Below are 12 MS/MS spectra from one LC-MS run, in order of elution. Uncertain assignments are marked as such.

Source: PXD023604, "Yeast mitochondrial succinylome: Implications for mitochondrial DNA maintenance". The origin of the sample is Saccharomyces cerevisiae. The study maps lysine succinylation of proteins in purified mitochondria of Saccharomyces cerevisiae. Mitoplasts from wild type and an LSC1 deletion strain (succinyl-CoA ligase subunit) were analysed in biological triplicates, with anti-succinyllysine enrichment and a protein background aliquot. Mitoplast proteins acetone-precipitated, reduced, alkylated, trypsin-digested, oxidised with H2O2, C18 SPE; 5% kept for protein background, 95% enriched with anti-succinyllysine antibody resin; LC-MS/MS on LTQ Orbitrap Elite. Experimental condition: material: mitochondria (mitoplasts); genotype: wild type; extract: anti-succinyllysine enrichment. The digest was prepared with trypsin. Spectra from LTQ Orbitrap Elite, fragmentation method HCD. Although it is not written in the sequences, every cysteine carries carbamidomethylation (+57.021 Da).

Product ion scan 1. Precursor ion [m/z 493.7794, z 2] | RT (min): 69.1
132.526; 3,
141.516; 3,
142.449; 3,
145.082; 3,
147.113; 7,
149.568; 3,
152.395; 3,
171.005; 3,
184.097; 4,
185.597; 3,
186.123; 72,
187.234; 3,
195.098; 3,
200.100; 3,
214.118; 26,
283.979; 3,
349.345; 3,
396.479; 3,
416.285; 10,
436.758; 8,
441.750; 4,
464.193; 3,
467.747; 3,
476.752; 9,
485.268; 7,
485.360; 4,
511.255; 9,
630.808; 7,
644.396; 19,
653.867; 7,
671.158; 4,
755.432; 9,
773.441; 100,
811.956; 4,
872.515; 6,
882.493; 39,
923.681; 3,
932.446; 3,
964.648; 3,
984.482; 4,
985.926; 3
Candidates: {"NVEK(+100.02)LGVK": "likely"}
Fragment annotation: 147.113 is y1 | 186.123 is a2 | 214.118 is b2 | 416.285 is y4 | 436.758 is y7++ | 485.268 is precursor-NH3++ | 644.396 is y5 | 755.432 is y6-H2O | 773.441 is y6 | 872.515 is y7

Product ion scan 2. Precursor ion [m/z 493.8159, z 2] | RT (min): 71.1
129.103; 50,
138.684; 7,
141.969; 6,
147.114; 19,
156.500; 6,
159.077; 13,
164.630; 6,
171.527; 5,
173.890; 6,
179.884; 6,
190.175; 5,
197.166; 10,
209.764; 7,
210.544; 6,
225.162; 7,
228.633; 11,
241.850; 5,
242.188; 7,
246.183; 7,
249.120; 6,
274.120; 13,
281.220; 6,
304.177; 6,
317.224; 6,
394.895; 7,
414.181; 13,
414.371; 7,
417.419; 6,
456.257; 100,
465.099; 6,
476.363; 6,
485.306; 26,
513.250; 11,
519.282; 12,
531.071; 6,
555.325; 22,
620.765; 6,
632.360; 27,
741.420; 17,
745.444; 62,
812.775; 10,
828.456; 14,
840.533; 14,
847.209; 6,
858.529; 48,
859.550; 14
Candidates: {"KLILSDAVK": "near certain"}
Error: +0.1 ppm
Cleavages seen: 7 of 8
Fragment annotation: 129.103 is y1-H2O | 147.114 is y1 | 225.162 is b2-NH3 | 242.188 is b2 | 246.183 is y2 | 317.224 is y3 | 485.306 is precursor-NH3++ | 519.282 is y5 | 632.360 is y6 | 745.444 is y7 | 840.533 is b8 | 858.529 is y8

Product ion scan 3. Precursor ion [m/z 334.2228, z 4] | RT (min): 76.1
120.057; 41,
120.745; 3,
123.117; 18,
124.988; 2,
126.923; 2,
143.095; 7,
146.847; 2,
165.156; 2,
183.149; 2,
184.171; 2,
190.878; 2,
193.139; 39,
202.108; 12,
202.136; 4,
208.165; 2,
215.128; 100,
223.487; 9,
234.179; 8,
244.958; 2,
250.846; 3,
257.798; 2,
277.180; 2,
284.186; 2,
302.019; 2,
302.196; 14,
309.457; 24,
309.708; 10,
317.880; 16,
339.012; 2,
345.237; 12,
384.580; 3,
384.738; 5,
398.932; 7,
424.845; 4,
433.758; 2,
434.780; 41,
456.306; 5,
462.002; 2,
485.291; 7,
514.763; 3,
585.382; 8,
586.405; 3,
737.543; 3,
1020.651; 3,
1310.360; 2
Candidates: none found

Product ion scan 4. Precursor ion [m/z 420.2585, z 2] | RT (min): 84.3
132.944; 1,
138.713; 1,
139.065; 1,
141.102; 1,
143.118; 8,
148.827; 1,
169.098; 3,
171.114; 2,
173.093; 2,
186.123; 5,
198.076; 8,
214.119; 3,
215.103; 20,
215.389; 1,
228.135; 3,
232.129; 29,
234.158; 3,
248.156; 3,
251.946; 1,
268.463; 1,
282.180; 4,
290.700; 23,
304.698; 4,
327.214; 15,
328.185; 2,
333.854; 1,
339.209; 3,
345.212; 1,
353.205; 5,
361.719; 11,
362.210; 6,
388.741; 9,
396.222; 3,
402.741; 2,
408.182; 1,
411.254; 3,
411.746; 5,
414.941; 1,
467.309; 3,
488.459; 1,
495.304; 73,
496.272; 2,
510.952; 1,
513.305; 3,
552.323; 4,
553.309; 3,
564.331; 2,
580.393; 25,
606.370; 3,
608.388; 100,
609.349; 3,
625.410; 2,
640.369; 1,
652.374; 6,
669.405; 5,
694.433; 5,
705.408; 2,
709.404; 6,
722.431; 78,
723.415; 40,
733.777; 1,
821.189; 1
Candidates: no confident match

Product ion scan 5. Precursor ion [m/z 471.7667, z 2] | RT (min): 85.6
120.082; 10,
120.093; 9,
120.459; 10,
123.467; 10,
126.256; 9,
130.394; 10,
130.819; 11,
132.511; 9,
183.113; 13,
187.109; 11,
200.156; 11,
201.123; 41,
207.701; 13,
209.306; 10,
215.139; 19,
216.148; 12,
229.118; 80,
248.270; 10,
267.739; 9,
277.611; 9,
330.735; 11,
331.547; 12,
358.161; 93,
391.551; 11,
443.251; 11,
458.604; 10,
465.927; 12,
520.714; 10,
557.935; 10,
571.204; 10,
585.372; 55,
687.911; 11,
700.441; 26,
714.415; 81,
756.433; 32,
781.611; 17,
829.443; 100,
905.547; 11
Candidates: {"LDELPTVR": "toss-up"}
Fragment annotation: 201.123 is a2 | 229.118 is b2 | 358.161 is b3 | 585.372 is y5 | 714.415 is y6 | 829.443 is y7

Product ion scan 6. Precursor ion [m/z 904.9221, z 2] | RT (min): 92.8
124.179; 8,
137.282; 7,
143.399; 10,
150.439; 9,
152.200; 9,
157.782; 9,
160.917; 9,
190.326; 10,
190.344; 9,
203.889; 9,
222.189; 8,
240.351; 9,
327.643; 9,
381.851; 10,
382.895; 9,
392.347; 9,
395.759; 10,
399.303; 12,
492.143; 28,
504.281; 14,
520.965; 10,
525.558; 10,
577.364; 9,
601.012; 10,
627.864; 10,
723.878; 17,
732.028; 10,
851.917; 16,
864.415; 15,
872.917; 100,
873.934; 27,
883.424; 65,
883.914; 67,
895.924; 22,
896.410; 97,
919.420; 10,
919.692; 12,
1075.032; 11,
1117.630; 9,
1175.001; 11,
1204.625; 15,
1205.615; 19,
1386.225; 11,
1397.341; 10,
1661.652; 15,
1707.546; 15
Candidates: not identified

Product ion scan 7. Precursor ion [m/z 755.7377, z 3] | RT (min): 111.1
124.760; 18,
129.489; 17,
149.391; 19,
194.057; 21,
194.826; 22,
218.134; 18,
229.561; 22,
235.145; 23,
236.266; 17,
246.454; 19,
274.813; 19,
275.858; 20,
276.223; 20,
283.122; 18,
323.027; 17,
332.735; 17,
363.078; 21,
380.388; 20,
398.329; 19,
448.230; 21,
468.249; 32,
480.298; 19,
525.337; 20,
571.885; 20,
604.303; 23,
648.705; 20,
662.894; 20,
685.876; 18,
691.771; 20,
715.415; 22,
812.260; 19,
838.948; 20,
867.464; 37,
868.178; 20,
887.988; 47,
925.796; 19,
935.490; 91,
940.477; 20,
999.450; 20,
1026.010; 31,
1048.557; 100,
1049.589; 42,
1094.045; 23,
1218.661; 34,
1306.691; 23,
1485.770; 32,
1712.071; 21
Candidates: {"VYKNPIQGM(+15.99)AVIFKNEGIK(+100.02)": "long shot", "VYKNPIQGM(+15.99)AVIFK(+100.02)NEGIK": "long shot"}
Same sequence; the site is what is uncertain.
Fragment annotation for the first candidate: 235.145 is a2 | 468.249 is y7++ | 715.415 is b6 | 935.490 is y7 | 1048.557 is y8 | 1218.661 is y10

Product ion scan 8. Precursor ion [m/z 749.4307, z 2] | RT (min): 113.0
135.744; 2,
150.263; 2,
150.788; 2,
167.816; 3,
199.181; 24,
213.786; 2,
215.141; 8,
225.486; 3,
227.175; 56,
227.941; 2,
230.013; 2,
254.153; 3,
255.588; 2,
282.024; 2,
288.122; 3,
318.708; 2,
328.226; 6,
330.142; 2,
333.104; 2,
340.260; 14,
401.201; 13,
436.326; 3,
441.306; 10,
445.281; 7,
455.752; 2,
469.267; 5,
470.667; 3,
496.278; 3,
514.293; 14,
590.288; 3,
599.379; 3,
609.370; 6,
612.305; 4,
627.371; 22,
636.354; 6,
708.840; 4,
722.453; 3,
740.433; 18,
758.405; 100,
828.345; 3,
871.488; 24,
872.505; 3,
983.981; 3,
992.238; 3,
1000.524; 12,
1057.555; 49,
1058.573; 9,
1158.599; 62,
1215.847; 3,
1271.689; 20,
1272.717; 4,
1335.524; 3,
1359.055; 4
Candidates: no reliable match

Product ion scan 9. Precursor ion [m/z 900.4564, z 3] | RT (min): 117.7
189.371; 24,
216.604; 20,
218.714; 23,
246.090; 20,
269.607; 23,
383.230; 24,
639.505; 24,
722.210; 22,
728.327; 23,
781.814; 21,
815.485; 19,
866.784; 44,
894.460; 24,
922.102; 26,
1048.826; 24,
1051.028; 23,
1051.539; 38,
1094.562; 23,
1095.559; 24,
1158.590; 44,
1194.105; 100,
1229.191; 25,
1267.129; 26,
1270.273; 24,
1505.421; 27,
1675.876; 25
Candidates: no peptide assigned

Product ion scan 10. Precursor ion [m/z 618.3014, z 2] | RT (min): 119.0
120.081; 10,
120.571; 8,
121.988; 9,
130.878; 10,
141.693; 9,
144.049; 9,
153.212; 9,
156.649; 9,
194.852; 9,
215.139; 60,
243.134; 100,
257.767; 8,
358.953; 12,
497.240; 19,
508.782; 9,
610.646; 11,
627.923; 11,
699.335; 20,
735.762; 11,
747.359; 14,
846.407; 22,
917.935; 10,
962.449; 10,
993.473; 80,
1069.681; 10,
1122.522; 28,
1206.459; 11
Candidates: unidentified

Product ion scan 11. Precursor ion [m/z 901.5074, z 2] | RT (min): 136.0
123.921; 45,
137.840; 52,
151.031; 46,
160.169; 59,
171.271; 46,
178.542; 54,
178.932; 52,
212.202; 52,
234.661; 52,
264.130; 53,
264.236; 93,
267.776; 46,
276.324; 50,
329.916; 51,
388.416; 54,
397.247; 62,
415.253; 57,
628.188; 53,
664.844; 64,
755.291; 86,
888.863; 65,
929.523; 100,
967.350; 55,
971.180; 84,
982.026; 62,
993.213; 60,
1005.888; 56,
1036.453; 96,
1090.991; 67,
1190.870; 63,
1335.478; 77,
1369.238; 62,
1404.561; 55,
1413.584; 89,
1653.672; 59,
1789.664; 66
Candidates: no confident match

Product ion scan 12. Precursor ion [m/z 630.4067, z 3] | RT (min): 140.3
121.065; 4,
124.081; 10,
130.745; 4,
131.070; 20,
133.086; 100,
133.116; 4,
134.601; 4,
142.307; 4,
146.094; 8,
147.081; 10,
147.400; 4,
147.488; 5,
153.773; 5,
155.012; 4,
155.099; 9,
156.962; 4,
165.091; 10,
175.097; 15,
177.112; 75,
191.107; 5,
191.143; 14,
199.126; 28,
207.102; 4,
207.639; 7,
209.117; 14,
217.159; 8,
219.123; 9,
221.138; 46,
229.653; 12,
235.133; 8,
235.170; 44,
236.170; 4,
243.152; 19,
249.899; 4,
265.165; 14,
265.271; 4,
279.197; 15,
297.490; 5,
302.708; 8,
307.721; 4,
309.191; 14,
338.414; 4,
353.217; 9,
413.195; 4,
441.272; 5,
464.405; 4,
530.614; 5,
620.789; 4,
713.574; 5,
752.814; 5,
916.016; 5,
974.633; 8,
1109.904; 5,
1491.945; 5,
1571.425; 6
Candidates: none found